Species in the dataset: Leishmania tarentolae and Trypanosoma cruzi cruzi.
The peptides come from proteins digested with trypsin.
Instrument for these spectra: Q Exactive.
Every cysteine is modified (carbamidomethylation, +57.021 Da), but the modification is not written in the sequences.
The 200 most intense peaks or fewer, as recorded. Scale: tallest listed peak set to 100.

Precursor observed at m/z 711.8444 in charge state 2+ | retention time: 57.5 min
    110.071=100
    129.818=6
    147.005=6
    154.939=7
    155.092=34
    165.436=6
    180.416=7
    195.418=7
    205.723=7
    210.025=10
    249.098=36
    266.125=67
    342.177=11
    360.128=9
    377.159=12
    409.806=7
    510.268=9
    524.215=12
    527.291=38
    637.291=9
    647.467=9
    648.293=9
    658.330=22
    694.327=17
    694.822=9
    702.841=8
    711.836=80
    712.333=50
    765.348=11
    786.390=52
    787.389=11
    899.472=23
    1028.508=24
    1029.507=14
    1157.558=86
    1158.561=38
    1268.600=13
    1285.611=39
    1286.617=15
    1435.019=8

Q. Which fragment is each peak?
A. 527.291 [y5], 658.330 [y6 +M], 786.390 [y8 +GA], 899.472 [y9 +L], 1028.508 [y10 +E], 1157.558 [y11 +E], 1285.611 [y12 +Q], 266.125 [b2 +HQ], 637.291 [b5 +EEL], 765.348 [b7 +GA], 342.177 [y3-NH3], 510.268 [y5-NH3], 1268.600 [y12-NH3], 249.098 [b2-NH3], 377.159 [b3-H2O], 702.841 [precursor-H2O^2+], 711.836 [precursor^2+], 110.071 [immonium H], 712.333 [precursor^2+ isotope], 787.389 [y8 isotope], 1029.507 [y10 isotope], 1158.561 [y11 isotope], 1286.617 [y12 isotope]

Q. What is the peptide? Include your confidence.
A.
#1 HQEELGAMPAPSR, 0.99

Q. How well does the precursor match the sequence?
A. By calculation the m/z is 711.8434, which means an error of +1.5 ppm.

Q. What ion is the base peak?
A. The signal at m/z 110.071 corresponds to immonium H, namely the immonium ion of histidine.

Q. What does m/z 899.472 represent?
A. Ion y9 is the peak at m/z 899.472: the last 9 residues (LGAMPAPSR), charge 1+.